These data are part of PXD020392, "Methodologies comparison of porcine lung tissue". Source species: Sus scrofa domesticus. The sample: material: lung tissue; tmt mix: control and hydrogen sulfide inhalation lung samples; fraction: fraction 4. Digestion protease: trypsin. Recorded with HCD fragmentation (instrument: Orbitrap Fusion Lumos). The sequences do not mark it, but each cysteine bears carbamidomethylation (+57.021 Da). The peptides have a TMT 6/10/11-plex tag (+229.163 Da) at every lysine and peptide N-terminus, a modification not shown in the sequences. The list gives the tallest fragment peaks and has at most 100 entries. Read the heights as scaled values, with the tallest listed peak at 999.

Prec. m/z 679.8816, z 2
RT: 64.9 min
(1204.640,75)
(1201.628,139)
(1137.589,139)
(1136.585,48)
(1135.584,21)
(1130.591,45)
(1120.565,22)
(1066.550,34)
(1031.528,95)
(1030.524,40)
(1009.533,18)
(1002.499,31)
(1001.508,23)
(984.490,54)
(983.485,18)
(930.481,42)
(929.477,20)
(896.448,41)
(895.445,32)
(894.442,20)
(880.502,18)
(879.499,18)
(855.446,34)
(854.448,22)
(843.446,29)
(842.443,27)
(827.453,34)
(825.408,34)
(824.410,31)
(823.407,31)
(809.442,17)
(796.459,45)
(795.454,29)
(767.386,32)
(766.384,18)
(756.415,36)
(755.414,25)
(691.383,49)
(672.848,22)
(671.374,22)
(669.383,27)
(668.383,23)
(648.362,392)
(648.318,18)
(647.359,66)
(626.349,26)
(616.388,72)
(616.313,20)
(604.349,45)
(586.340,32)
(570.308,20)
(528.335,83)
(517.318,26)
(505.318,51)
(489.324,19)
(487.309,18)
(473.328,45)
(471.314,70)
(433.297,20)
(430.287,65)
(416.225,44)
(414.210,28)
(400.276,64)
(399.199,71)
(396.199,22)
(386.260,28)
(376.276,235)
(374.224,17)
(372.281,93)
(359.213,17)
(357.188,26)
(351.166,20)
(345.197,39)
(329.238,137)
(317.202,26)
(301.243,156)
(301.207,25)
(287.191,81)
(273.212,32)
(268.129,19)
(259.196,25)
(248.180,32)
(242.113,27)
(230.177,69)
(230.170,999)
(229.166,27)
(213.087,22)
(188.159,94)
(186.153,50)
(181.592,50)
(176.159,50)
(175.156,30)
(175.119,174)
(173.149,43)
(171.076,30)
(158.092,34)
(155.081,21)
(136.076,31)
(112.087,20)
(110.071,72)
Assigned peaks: 136.076 is immonium Y, 230.170 is cleaved tag, 301.243 is a1, 329.238 is b1, 376.276 is y1, 430.287 is b2, 487.309 is y2-H2O, 489.324 is a3, 505.318 is y2, 517.318 is b3, 586.340 is b4-H2O, 604.349 is b4, 668.383 is y3, 671.374 is precursor-NH3^2+, 691.383 is b5, 755.414 is y4, 842.443 is y5, 843.446 is y5 iso1, 854.448 is b6, 929.477 is y6, 983.485 is b7, 1030.524 is y7
First choice: VTSSSYEK, 99%
Formula: C54[13C]8H101N11[15N]2O20; Monoisotopic mass: 1357.7495 Da; Error: -0.6 ppm; Matched intensity: 36%; Cleavages seen: 7 of 7; Precursor neutral mass: 1357.749 Da; Termini: one end was not made by the enzyme